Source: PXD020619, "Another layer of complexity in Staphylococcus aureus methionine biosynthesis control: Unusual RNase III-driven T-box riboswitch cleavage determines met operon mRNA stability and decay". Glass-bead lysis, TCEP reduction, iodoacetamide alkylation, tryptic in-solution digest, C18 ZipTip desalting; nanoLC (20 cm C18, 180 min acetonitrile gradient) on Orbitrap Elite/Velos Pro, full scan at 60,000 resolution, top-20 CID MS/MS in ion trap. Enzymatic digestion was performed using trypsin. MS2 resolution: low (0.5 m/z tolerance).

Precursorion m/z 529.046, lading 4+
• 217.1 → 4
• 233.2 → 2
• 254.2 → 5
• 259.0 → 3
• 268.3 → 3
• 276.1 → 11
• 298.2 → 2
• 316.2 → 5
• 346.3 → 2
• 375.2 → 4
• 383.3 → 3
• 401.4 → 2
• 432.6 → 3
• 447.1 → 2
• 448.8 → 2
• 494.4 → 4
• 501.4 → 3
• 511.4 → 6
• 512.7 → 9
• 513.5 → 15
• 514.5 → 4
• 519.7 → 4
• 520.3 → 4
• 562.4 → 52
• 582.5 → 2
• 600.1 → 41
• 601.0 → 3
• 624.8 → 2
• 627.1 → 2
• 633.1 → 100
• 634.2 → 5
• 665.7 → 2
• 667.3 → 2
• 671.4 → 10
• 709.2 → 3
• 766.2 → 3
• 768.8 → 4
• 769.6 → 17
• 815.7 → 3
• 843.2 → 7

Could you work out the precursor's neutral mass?
Taking the proton mass 1.00728 off the m/z and then multiplying by 4 gives 2112.155 Da.

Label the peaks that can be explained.
| m/z | ion |
|---|---|
| 268.3 | y2 |
| 769.6 | y12(2+) |
| 513.5 | y12(3+) |
| 843.2 | y13(2+) |
| 562.4 | y13(3+) |
| 600.1 | y14(3+) |
| 633.1 | y15(3+) |
| 671.4 | y16(3+) |
| 217.1 | b2 |
| 316.2 | b3 |

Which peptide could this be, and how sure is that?
TDVLFPWEK[Label:13C(6)15N(2)]LDK[Label:13C(6)15N(2)]VEELK[Label:13C(6)15N(2)]
How sure: very strong

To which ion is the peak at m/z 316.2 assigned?
The peak at m/z 316.2 is b3: the first 3 residues (TDV), charge 1+.

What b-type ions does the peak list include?
b2 and b3.

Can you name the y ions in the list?
y2, y12, y13, y14, y15 and y16.

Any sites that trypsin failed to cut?
The peptide contains none.